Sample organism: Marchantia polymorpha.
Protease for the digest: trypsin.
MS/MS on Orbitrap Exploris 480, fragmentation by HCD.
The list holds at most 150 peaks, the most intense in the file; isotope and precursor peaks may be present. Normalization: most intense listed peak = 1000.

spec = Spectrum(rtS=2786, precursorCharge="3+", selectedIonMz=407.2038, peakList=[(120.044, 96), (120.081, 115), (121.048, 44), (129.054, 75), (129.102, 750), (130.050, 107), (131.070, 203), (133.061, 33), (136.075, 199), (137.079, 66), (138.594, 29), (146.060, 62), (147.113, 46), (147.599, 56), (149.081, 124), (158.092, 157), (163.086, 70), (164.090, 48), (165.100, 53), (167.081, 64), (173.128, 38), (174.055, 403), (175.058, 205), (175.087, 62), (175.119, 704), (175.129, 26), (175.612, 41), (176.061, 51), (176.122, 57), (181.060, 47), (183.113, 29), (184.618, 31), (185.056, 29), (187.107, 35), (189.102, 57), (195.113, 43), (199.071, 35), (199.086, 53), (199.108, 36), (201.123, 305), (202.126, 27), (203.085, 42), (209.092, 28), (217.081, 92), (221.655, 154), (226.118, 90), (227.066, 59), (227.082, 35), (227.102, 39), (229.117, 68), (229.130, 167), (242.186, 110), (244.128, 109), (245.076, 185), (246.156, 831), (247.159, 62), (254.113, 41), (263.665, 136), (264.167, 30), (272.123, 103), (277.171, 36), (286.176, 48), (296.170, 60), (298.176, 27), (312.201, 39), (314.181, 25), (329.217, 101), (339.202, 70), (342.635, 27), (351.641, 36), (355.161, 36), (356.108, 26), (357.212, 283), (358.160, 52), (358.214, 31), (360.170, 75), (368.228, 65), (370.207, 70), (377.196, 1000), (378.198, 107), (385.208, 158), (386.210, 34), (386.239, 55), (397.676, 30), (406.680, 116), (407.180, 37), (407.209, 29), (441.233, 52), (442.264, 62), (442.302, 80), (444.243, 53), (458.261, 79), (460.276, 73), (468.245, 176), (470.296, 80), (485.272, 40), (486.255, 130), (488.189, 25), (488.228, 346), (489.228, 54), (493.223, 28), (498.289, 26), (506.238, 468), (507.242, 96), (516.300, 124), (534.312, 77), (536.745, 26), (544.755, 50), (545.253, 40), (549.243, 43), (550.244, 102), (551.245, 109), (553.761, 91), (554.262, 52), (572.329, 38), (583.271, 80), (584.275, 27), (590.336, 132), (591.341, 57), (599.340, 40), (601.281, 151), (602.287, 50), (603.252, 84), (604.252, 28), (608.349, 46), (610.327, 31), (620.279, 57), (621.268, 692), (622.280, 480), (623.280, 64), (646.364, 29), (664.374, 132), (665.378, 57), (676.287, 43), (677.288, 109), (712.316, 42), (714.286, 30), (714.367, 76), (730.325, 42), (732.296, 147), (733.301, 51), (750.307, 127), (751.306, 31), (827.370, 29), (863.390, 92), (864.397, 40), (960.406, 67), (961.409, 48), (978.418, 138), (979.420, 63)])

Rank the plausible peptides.
- IKDIEDEMAR [almost certain, 99%]

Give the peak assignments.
{"377.196": "y3", "246.156": "y2", "175.119": "y1", "621.268": "y5", "506.238": "y4", "488.228": "y4-H2O", "201.123": "internal DI-CO", "357.212": "b3", "245.076": "internal ED", "229.130": "y2-NH3", "158.092": "y1-NH3", "732.296": "y6-H2O", "978.418": "y8", "486.255": "internal KDIE", "750.307": "y6", "242.186": "b2", "244.128": "internal KD", "378.198": "y3 isotope", "329.217": "a3", "507.242": "y4 isotope", "217.081": "internal ED-CO", "863.390": "y7", "553.761": "y9++", "603.252": "y5-H2O", "442.302": "a4", "470.296": "b4", "714.367": "b6", "360.170": "y3-NH3", "339.202": "b3-H2O", "229.117": "internal DI", "960.406": "y8-H2O", "979.420": "y8 isotope", "247.159": "y2 isotope", "227.066": "internal ED-H2O", "189.102": "y3++", "489.228": "y4-H2O isotope", "358.160": "internal DIE", "554.262": "y9++ isotope", "733.301": "y6-H2O isotope", "544.755": "y9-H2O++", "961.409": "y8-H2O isotope", "203.085": "internal MA", "864.397": "y7 isotope", "599.340": "b5", "545.253": "y9-H2O++ isotope", "751.306": "y6 isotope", "358.214": "b3 isotope", "604.252": "y5-H2O isotope", "202.126": "internal DI-CO isotope"}

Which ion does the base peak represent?
You are looking at y3 at m/z 377.196, which corresponds to the last 3 residues (MAR), charge 1+.